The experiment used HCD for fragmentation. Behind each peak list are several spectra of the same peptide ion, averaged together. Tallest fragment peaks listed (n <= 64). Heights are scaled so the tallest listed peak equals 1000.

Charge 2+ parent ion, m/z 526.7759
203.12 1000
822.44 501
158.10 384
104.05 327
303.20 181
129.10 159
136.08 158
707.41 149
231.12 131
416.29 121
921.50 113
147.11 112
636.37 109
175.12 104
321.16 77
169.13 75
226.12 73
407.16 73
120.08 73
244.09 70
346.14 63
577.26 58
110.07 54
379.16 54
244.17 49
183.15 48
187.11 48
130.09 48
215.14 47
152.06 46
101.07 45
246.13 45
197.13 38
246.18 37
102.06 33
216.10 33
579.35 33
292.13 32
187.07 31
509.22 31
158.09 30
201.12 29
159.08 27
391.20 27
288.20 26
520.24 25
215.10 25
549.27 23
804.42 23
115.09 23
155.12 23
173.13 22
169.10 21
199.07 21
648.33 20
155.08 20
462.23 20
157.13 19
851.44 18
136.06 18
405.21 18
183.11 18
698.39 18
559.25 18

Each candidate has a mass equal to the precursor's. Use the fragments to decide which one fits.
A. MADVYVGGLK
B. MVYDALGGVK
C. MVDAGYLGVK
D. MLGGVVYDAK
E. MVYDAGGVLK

MVDAGYLGVK, labeled C.

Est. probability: 99%
Explained peaks:
104.05 imm M
129.10 y1-H2O+
130.09 y1-NH3+
136.08 imm Y
147.11 y1+
159.08 int. DA-CO
187.07 int. DA
187.11 int. VD-CO
203.12 a2+
215.10 int. VD
231.12 b2+
244.09 int. DAG
246.18 y2+
292.13 int. AGY
303.20 y3+
346.14 b3+
391.20 int. GYLG
405.21 int. AGYL
407.16 int. DAGY
416.29 y4+
579.35 y5+
636.37 y6+
707.41 y7+
804.42 y8-H2O+
822.44 y8+
921.50 y9+